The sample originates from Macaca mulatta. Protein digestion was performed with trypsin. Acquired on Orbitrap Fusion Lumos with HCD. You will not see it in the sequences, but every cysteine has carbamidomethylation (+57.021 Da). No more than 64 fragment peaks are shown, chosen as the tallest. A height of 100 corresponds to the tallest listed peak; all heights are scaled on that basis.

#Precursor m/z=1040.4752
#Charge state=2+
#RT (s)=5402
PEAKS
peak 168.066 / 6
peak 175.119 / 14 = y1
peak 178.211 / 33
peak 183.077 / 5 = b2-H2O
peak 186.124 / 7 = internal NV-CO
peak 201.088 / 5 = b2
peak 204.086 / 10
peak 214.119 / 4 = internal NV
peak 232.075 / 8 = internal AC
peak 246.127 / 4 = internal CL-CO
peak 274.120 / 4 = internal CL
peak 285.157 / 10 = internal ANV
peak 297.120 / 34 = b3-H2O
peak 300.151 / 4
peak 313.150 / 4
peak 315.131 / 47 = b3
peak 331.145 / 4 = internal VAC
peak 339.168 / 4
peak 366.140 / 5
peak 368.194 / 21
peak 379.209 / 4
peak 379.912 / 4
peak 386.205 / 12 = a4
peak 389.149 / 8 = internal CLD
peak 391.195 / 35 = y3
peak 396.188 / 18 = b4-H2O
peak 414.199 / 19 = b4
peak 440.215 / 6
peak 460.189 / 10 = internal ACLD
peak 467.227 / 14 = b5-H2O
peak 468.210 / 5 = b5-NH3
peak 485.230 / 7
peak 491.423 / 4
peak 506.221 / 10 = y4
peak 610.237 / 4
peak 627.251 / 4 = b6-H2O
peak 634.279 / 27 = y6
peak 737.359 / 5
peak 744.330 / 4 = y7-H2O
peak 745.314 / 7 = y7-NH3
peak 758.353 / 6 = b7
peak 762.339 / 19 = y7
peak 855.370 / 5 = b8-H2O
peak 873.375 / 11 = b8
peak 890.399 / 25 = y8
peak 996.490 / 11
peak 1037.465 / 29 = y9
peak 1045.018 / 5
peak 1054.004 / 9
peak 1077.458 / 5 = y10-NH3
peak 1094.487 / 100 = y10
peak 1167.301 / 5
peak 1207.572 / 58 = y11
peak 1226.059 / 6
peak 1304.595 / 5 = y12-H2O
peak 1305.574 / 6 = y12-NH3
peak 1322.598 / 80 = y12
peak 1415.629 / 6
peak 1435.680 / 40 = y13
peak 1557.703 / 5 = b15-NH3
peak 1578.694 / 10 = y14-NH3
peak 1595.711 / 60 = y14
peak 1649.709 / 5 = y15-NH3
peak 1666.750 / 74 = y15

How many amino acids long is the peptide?
The peptide is 19 residues long.

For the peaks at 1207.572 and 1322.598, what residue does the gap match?
Gap: 115.026 | Match: aspartate (D) | Residue mass: 115.027

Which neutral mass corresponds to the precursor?
The calculation (m/z − 1.00728) × 2 returns 2078.936 Da.

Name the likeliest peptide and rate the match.
EANVACLDLGFQQGADSER [almost certain, 99%]

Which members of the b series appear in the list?
b2, b3, b4, b7 and b8.

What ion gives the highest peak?
mz=1094.487; ion=y10; description=the last 10 residues (GFQQGADSER), charge 1+